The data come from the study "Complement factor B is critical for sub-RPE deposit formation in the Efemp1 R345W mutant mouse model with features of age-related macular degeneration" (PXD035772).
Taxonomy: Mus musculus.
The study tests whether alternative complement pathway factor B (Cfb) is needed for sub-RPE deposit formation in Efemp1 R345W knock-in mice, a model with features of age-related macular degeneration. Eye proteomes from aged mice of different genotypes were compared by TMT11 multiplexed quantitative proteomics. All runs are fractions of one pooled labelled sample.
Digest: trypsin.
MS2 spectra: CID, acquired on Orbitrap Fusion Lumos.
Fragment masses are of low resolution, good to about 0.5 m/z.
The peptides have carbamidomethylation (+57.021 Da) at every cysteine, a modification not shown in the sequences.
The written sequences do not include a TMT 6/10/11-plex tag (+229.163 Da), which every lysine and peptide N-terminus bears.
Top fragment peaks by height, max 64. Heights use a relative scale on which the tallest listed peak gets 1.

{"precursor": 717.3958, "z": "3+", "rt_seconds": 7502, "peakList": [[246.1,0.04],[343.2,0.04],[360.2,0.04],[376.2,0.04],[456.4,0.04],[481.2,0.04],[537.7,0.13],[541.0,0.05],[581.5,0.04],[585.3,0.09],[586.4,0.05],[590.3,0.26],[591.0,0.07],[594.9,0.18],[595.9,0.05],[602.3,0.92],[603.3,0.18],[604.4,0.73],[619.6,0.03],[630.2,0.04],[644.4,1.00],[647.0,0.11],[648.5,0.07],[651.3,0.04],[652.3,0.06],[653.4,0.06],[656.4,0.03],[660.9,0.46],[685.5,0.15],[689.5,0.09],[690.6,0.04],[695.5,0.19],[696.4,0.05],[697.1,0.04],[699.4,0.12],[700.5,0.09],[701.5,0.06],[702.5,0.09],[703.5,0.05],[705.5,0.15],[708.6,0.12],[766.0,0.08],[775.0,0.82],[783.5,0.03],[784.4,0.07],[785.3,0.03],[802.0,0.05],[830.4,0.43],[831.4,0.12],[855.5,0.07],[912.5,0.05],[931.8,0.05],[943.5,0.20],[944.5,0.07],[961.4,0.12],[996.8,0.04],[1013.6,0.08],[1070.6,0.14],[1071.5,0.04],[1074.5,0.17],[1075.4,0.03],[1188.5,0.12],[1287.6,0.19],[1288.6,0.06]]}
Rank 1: LLEAQAGTGHIIDPATSAR
Estimated probability: 0.99
Next best: none close
Mods: only the fixed ones
Formula: C90[13C]4H157N26[15N]O30
Theoretical neutral mass: 2149.1694 Da
Mass error: -1.8 ppm
Explained intensity: 55%
Cleavages seen: 13 of 18
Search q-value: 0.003
From protein: Plectin (Plec, Q9QXS1)
Taxon: Mus musculus
Fragment annotation:
mz,ion
246.1,y2
343.2,b1
456.4,b2
541.0,y10++
585.3,b3
602.3,y6
603.3,y6 isotope
604.4,b10++
648.5,y13++
656.4,b4
660.9,b11++
699.4,y7-H2O
708.6,b12-H2O++
775.0,b13++
783.5,y16++
784.4,b5
785.3,b5 isotope
830.4,y8
831.4,y8 isotope
855.5,b6
912.5,b7
943.5,y9
944.5,y9 isotope
1013.6,b8
1070.6,b9
1071.5,b9 isotope